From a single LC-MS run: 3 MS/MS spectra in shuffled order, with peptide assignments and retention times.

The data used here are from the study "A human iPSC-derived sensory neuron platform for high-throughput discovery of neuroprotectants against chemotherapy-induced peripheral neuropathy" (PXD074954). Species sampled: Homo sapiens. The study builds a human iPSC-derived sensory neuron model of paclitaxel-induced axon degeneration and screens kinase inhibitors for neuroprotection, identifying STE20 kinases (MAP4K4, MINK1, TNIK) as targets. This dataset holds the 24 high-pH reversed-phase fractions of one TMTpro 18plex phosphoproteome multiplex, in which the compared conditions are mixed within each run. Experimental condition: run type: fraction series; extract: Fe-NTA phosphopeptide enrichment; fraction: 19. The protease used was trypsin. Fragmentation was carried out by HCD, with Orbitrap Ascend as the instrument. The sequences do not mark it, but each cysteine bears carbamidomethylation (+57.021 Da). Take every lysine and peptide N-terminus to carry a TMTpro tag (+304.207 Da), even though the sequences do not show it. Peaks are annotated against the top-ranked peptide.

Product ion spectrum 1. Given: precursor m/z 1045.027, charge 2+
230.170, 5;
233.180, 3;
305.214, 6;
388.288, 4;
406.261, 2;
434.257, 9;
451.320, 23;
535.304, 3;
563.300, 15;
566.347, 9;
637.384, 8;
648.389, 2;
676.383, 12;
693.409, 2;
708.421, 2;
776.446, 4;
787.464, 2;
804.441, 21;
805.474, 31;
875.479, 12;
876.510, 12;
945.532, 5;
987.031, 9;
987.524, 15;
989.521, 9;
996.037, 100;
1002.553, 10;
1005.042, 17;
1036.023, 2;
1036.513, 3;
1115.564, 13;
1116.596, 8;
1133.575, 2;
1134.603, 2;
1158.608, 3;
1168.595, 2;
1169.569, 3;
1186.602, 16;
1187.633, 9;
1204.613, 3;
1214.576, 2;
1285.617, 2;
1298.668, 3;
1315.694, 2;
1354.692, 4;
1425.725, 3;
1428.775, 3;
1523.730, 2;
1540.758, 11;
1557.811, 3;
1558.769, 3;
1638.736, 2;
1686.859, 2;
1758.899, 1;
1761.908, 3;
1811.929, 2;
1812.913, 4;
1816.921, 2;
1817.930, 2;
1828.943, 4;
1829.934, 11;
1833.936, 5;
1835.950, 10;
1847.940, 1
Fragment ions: 996.037 is parent-98^2, 805.474 is y5, 451.320 is y1, 804.441 is b4, 1186.602 is b9-98, 563.300 is b2, 1115.564 is b8-98, 876.510 is y6, 875.479 is b5, 676.383 is b3, 1540.758 is b13-98, 1002.553 is y8-98, 434.257 is b1, 989.521 is b6, 566.347 is y2, 1187.633 is y10-98, 637.384 is y3, 1116.596 is y9-98, 305.214 is cleaved tag, 945.532 is y7-98, 1354.692 is b11-98, 776.446 is a4, 1036.513 is parent-17^2, 1425.725 is b12-98, 1428.775 is y12-98, 535.304 is a2, 1557.811 is y13-98, 1315.694 is y11-98, 648.389 is a3, 708.421 is y4, 1638.736 is b13, 1036.023 is parent-18^2, 787.464 is y5-18, 406.261 is a1, 1214.576 is y9, 1285.617 is y10
Top candidate: EELQANGS(ph)APAADK, 0.99
tR = 37.2 min

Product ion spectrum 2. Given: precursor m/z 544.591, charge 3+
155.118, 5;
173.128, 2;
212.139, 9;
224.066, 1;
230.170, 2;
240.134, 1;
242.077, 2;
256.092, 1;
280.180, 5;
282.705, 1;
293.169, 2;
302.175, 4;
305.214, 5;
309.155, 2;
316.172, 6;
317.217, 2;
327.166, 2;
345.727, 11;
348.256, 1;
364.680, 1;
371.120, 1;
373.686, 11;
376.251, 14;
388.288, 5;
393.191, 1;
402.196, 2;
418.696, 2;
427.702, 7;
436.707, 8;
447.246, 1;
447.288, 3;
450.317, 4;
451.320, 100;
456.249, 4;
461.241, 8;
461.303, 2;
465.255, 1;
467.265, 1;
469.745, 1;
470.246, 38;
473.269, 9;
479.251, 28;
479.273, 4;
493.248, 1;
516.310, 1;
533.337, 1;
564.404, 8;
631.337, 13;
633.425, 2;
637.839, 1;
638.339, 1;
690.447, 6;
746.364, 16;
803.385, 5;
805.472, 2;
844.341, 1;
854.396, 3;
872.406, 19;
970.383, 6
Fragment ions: 451.320 is y1, 746.364 is b5-98, 376.251 is b1, 631.337 is b4-98, 345.727 is y4-98^2, 564.404 is y2, 690.447 is y4-98, 970.383 is b7-98, 305.214 is cleaved tag, 803.385 is b6-98, 447.288 is b2, 633.425 is y3-98, 805.472 is y5-98, 317.217 is y3-98^2, 516.310 is b3-98, 282.705 is y2^2, 348.256 is a1, 844.341 is b5
Top candidate: AAS(ph)DDGS(ph)LK, 0.99
tR = 36.9 min

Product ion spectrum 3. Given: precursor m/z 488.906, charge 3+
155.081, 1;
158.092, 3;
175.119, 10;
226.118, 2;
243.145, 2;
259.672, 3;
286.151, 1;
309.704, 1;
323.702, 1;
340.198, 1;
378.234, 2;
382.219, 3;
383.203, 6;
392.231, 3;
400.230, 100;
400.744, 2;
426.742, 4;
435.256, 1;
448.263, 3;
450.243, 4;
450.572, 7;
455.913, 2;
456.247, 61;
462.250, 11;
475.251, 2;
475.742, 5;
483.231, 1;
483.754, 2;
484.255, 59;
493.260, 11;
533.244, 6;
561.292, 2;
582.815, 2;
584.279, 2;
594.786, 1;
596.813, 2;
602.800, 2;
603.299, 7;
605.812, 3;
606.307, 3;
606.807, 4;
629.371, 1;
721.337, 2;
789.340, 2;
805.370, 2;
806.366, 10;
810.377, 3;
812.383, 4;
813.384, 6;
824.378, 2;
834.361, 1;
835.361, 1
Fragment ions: 400.230 is y4, 456.247 is parent-98^3, 484.255 is b6-98^2, 175.119 is y1, 383.203 is y4-17, 533.244 is b6^2, 426.742 is b5-98^2, 158.092 is y1-17, 392.231 is b4^2, 382.219 is y4-18, 259.672 is b2^2, 596.813 is b9-98^2, 226.118 is int PGA, 561.292 is b8-98^2, 584.279 is y6-98, 721.337 is y7-98, 323.702 is b3^2, 629.371 is b3-17, 286.151 is y3-17, 155.081 is int PG, 483.231 is parent-17^3
Top candidate: GRQHS(ph)DPGAR, 0.99
tR = 15.2 min